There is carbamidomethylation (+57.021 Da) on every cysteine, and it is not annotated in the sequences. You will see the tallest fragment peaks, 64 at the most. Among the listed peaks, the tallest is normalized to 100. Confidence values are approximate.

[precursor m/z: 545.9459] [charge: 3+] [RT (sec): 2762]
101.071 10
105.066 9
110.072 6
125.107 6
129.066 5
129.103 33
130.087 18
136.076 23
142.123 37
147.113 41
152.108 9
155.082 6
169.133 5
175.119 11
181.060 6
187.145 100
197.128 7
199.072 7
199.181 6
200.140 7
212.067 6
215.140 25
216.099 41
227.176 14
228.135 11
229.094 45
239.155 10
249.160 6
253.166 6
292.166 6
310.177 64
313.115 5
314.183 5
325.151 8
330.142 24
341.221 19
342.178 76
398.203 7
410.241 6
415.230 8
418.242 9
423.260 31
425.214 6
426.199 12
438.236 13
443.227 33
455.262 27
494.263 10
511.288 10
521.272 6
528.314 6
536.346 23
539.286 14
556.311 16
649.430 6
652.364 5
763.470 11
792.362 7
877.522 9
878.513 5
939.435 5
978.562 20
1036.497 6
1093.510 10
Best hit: TLSQLGPFMQDKDR, secure
PTMs: none
Elemental formula: C70H114N20O23S
Theoretical neutral mass: 1634.8086 Da
Backbone bonds with an ion: 7 of 13
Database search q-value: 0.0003
Observed mass: 1634.816 Da
Order taken from the database: T1-L2, S3-L5, M9-D11, K12-D13
Fragment ions: 175.119 (y1+) | 418.242 (y3+) | 792.362 (y6+) | 939.435 (y7+) | 1036.497 (y8+) | 1093.510 (y9+) | 215.140 (b2+) | 197.128 (b2-H2O+) | 187.145 (a2+) | 101.071 (imm Q)
Further peaks fit a co-eluting peptide: ITNNLLIYK (2+, m/z 546.33): 147.113 (y1+) | 310.177 (y2+) | 423.260 (y3+) | 443.227 (b4+) | 536.346 (y4+) | 556.311 (b5+) | 649.430 (y5+) | 763.470 (y6+) | 877.522 (y7+) | 978.562 (y8+)

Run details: Peptides were produced with trypsin as the protease. The instrument in this experiment was Q Exactive.